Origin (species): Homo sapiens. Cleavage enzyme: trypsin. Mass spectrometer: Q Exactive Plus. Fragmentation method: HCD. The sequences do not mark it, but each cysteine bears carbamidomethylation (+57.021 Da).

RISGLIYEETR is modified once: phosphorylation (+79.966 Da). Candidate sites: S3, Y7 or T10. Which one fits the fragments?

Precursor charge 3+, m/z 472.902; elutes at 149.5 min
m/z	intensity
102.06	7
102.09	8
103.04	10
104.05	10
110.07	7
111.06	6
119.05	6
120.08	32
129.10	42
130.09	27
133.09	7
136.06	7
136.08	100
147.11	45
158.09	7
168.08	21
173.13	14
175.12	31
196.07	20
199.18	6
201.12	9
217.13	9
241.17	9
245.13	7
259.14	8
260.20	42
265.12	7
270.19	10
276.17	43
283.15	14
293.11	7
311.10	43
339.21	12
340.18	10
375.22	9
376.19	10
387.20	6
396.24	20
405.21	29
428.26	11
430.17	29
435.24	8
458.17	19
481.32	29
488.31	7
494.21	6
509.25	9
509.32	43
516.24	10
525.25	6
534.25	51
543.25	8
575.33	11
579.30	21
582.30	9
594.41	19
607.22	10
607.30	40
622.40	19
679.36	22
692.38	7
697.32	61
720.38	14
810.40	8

There is a fit between b5 at 607.30, y5 at 697.32 and b6 at 720.38 and S3, and none between b5 at 607.30, y5 at 697.32 and b6 at 720.38 and Y7. It is S3, and not T10, that fits y2 at 276.17, y4 at 534.25 and y5 at 697.32. Assigned site S3: RIS(+79.97)GLIYEETR.

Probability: 0.99
Ions assigned:
imm E: 102.06
imm Y: 136.08
y1-NH3: 158.09
y1: 175.12
y2-NH3: 259.14
YE-CO internal: 265.12
b2: 270.19
y2: 276.17
YE internal: 293.11
b3-H3PO4: 339.21
y3-H2O: 387.20
b4-H3PO4: 396.24
y3: 405.21
b4: 494.21
b5-H3PO4: 509.32
y4-H2O: 516.24
y4: 534.25
a5: 579.30
b5: 607.30
b6-H3PO4: 622.40
a6: 692.38
y5: 697.32
b6: 720.38
y6: 810.40